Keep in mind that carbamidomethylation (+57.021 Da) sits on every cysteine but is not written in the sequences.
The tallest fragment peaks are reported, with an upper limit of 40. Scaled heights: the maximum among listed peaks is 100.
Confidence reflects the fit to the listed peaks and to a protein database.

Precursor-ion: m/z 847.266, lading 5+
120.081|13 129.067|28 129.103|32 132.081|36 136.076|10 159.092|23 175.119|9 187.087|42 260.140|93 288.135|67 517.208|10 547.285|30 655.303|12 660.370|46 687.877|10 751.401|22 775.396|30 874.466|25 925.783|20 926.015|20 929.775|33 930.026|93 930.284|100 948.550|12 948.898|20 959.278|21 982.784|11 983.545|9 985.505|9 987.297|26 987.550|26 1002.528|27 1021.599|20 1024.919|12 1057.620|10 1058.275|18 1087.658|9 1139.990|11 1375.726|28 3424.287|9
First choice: TWNDPSVQQDIKFLPFKVVEKKTKPYIQVDIGGGQTK
Match confidence: 60%
Peak labels:
ion	m/z
y6	547.285
y7	660.370
y8	775.396
y9	874.466
y10	1002.528
y13	1375.726
b2	288.135
b4	517.208
y1-H2O	129.103
y10-NH3	985.505
a2	260.140
int PSVQQD	655.303
imm(F)	120.081
imm(Y)	136.076
imm(W)	159.092

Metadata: The sample was taken from Homo sapiens. Digestion: trypsin. Tandem mass spectra were obtained by HCD.